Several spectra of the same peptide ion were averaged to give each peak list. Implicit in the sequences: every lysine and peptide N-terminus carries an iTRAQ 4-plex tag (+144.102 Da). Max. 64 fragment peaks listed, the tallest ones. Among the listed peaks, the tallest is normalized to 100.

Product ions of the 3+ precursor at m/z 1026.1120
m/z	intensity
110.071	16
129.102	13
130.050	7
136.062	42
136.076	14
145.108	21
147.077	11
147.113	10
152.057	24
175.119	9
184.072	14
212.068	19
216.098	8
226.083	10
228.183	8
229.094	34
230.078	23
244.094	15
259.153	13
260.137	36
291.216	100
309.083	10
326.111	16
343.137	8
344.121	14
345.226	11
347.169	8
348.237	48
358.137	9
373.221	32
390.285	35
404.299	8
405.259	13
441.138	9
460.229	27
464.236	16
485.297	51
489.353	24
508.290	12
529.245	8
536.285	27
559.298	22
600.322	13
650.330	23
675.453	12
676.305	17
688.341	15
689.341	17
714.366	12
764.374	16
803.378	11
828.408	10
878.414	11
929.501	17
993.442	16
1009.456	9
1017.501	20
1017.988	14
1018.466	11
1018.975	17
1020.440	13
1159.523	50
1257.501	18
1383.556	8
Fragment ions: y1 291.216; y2 348.237; y3 485.297; y4 600.322; y5 714.366; y6 828.408; b1 260.137; b2 373.221; b3 536.285; b4 650.330; b5 764.374; b6 878.414; b7 993.442; a2 345.226; a3 508.290; p-NH3+++ 1020.440; int. NNN 343.137; int. NND 344.121; imm. H 110.071; imm. Y 136.076; whole tag 145.108
Match: DIYNNNDNNNDNINDNNNNNDHGK
Reliability: almost certain, 99%
Molecular formula: C115[13C]6H182N42[15N]2O51; Explained intensity: 42%; Backbone bonds with an ion: 13 of 23

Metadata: This sample is of Plasmodium falciparum origin. Tandem mass spectra were obtained by HCD.